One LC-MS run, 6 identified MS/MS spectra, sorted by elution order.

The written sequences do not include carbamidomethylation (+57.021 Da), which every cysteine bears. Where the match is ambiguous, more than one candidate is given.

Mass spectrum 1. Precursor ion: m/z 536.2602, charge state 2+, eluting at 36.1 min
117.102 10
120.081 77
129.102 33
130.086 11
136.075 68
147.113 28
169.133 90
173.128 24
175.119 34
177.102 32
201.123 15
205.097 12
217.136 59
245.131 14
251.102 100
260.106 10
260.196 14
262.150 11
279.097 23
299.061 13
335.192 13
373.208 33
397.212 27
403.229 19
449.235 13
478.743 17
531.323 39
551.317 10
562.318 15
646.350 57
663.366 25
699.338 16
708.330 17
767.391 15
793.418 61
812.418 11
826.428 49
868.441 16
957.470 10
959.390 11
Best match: DYFDKLDR [99%]
Explained intensity: 45%
Explained peaks:
120.08: imm F
136.08: imm Y
175.12: y1
251.10: a2
279.10: b2
397.21: y6++
403.23: y3
478.74: y7++
531.32: y4
646.35: y5
793.42: y6

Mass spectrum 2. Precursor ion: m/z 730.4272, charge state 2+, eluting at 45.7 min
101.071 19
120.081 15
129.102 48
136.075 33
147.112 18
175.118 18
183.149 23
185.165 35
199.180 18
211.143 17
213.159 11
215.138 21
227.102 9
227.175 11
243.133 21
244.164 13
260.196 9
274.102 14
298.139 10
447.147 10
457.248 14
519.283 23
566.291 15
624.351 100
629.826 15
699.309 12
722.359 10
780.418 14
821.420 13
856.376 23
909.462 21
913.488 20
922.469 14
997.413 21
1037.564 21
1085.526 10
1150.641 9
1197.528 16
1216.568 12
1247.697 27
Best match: LVPLKETISGFQK [99%]
Explained intensity: 48%
Explained peaks:
101.07: imm Q
120.08: imm F
129.10: y1-H2O
147.11: y1
185.17: a2
213.16: b2
519.28: y9++
566.29: y5
624.35: y11++
780.42: y7
909.46: y8
1037.56: y9
1150.64: y10
1247.70: y11

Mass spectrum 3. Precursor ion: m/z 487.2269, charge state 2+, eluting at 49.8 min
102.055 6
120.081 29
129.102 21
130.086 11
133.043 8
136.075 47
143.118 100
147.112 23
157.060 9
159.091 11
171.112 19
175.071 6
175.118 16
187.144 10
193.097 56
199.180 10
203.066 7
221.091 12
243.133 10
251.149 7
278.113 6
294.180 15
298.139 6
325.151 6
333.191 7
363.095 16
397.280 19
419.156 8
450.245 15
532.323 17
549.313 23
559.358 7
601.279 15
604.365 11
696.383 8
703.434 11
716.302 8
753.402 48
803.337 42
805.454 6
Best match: GLSDCFFK [99%]
Explained intensity: 43%
Explained peaks:
120.08: imm F
129.10: y1-H2O
130.09: y1-NH3
133.04: imm C(cam)
143.12: a2
147.11: y1
171.11: b2
294.18: y2
363.10: int(SDC)
601.28: y4
716.30: y5
803.34: y6

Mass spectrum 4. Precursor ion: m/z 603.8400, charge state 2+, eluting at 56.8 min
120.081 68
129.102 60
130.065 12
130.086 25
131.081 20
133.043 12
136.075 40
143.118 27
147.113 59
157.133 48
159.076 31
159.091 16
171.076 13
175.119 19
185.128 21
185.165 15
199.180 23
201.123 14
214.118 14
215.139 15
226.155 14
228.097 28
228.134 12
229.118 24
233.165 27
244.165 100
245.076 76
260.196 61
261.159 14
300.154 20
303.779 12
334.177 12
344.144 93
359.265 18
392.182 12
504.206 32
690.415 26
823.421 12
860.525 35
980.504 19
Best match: ASSTGLSVFIPK [90%]
Explained intensity: 40%
Explained peaks:
120.08: imm F
129.10: y1-H2O
130.09: y1-NH3
131.08: a2
147.11: y1
159.08: b2
226.16: y2-H2O
228.10: b3-H2O
244.17: y2
334.18: int(SVF)
690.42: y6
860.53: y8

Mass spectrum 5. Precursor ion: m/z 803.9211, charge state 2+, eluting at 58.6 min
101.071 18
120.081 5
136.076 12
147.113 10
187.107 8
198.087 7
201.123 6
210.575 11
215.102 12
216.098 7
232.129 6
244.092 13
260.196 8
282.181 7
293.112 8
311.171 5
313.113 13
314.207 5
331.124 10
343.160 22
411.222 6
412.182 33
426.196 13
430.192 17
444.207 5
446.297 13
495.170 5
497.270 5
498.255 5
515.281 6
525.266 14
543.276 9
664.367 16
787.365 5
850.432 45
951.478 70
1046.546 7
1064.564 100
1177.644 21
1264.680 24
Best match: VDQSILTGESMSVIK [99%]
Explained intensity: 85%
Explained peaks:
101.07: imm Q
147.11: y1
187.11: a2
198.09: int(QS-H2O)
201.12: int(SI)
215.10: b2
216.10: int(QS)
244.09: int(DQ)
260.20: y2
313.11: int(DQS-H2O)
314.21: int(SIL)
331.12: int(DQS)
343.16: b3
412.18: b4-H2O
430.19: b4
444.21: int(DQSI)
446.30: y4
515.28: a5
525.27: b5-H2O
543.28: b5
664.37: y6
850.43: y8
951.48: y9
1046.55: y10-H2O
1064.56: y10
1177.64: y11
1264.68: y12

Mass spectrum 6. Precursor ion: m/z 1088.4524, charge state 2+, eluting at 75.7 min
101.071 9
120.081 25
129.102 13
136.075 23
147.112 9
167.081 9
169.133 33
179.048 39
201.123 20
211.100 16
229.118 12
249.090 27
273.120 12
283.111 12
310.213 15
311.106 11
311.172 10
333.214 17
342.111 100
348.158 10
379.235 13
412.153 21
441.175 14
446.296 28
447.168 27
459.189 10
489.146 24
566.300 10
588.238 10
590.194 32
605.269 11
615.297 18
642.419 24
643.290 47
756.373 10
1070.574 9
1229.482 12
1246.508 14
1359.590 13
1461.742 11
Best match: TGNANFTYDDFIQVTM[+15.9949]YC [90%]
Explained intensity: 56%
Explained peaks:
101.07: imm Q
120.08: imm F
136.08: imm Y
179.05: y1
201.12: int(VT)
249.09: int(TM[+15.9949])
273.12: b3
283.11: int(M[+15.9949]Y-CO)
311.11: int(M[+15.9949]Y)
342.11: y2
348.16: int(VTM[+15.9949])
412.15: int(TM[+15.9949]Y)
441.18: b5-NH3
489.15: y3
588.24: b6-NH3
590.19: y4
605.27: b6
1229.48: b11-NH3
1246.51: b11
1359.59: b12

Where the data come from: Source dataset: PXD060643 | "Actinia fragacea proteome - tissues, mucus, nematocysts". The sample under study is from Actinia fragacea. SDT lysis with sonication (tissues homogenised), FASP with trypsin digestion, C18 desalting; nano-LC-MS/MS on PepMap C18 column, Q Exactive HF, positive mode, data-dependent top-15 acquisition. Conditions of this sample: material: nematocysts; extract: SDT buffer protein extract, trypsin digest. Digested with trypsin. Acquired on Q Exactive HF.